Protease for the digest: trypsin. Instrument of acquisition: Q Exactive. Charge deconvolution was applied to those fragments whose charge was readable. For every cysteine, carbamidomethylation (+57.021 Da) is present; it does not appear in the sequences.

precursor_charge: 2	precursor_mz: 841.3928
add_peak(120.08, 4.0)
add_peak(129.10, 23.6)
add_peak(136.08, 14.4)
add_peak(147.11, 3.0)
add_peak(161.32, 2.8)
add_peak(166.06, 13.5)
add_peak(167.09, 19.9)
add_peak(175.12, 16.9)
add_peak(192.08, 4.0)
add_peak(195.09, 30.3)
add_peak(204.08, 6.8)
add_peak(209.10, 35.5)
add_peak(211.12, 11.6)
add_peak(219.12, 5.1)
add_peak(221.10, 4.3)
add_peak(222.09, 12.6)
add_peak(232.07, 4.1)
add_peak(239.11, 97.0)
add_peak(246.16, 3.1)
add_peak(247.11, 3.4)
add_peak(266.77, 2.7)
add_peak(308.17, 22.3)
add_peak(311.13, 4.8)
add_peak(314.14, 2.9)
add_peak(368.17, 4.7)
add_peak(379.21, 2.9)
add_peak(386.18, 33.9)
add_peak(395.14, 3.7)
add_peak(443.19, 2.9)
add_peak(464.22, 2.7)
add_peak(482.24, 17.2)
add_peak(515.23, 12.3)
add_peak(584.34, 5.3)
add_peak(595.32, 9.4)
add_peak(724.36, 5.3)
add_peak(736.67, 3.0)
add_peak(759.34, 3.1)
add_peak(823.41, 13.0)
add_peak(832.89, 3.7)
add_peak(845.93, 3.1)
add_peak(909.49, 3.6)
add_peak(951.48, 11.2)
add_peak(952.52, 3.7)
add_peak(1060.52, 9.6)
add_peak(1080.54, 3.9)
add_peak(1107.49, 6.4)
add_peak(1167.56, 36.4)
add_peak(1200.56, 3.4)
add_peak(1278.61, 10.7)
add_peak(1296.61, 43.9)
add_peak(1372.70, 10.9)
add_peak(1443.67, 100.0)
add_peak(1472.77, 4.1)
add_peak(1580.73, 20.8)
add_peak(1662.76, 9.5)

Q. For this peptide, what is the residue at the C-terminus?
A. Arginine (R).

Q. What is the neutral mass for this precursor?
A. Using (m/z − 1.00728) × 2, the mass is 1680.771 Da.

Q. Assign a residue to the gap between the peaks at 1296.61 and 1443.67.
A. Here the gap is 147.06, a match for phenylalanine (F) with its residue mass of 147.07.

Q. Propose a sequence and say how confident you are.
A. THFESEQVEIGSYR
How sure: almost certain

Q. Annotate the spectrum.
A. [(1443.67, "y12"), (239.11, "b2"), (1296.61, "y11"), (1167.56, "y10"), (386.18, "b3"), (1580.73, "y13"), (482.24, "y4"), (175.12, "y1"), (136.08, "imm Y"), (515.23, "b4"), (211.12, "a2"), (951.48, "y8"), (595.32, "y5"), (724.36, "y6"), (368.17, "b3-H2O"), (221.10, "b2-H2O"), (120.08, "imm F"), (1080.54, "y9"), (1200.56, "b10"), (464.22, "y4-H2O")]